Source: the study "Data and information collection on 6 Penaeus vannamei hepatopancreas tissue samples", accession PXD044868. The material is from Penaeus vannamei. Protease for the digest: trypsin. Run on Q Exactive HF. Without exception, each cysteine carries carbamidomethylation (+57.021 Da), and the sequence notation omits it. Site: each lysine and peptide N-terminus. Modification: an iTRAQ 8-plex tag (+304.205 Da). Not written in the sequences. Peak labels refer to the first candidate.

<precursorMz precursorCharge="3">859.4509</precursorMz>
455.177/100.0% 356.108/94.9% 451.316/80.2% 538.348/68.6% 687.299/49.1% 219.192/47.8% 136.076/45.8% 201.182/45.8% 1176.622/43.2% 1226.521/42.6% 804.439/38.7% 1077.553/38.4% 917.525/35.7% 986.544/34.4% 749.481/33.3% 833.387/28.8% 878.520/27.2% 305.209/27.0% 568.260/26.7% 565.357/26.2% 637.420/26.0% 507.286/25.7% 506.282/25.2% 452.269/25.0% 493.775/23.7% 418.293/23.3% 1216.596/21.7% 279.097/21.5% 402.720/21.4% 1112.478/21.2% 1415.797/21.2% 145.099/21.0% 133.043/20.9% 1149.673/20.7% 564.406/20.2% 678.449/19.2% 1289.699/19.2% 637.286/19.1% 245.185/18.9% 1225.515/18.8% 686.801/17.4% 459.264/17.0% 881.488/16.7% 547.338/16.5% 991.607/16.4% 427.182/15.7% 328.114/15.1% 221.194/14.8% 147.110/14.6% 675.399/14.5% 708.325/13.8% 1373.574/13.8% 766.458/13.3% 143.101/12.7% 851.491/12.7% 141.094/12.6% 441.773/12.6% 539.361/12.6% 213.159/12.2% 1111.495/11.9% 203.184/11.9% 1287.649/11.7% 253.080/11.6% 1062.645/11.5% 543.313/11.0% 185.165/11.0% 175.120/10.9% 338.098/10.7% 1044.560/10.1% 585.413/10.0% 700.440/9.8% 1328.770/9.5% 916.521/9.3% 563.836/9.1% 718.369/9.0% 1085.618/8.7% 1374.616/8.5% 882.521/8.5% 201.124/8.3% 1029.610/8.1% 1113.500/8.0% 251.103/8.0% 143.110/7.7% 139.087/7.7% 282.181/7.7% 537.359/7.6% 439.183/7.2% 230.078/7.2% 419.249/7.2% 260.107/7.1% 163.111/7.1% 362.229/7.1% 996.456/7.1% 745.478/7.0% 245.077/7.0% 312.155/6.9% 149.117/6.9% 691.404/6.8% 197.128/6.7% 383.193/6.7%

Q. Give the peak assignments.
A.
451.316  y1
538.348  y2
637.420  y3
766.458  y4
881.488  y5
1044.560  y6
1216.596  y8
1287.649  y9
418.293  b1
547.338  b2
675.399  b3
804.439  b4
917.525  b5
1077.553  b6
1176.622  b7
1289.699  b8
133.043  imm(C(cam))
136.076  imm(Y)

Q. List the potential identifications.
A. LEQELCVIAGDYDEVSK, 0.99

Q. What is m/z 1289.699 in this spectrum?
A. Ion b8 is the peak at m/z 1289.699: the first 8 residues (LEQELCVI), charge 1+.

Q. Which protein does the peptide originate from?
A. Paramyosin (C7M84_006921, A0A3R7QCP1), residues 608 to 624.

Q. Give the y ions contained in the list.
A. y1, y2, y3, y4, y5, y6, y8 and y9.